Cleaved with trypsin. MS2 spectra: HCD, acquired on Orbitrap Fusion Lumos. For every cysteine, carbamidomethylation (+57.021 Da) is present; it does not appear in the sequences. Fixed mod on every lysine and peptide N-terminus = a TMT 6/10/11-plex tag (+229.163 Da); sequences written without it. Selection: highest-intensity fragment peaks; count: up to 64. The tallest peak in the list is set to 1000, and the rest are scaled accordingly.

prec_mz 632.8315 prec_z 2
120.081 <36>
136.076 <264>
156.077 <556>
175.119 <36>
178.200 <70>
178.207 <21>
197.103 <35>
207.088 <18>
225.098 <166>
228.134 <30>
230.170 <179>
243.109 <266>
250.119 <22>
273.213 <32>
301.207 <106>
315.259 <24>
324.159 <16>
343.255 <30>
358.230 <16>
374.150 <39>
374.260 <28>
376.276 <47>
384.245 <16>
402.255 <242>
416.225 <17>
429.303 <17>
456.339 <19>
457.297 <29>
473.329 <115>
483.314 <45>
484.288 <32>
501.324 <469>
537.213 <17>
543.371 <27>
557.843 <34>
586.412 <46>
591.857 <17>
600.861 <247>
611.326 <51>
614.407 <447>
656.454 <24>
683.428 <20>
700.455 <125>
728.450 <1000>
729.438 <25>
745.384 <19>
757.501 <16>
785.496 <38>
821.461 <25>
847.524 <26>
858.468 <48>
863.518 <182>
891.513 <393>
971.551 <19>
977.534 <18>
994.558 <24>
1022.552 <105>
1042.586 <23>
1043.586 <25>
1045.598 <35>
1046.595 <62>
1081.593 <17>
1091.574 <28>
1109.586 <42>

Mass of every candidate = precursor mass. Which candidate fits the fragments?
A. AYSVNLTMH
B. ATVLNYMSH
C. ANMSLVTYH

(B)
The number of matched b and y ions is 3 for A, 12 for B and 3 for C.

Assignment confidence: almost certain, 99%
Annotation:
136.076 → Imm-Y
156.077 → y1
225.098 → y2-H2O
228.134 → int(LN)
230.170 → cleaved tag
243.109 → y2
273.213 → a1
301.207 → b1
374.150 → y3
374.260 → a2
384.245 → b2-H2O
402.255 → b2
473.329 → a3
483.314 → b3-H2O
501.324 → b3
537.213 → y4
586.412 → a4
614.407 → b4
700.455 → a5
728.450 → b5
863.518 → a6
891.513 → b6
994.558 → a7
1022.552 → b7
1081.593 → a8
1091.574 → b8-H2O
1109.586 → b8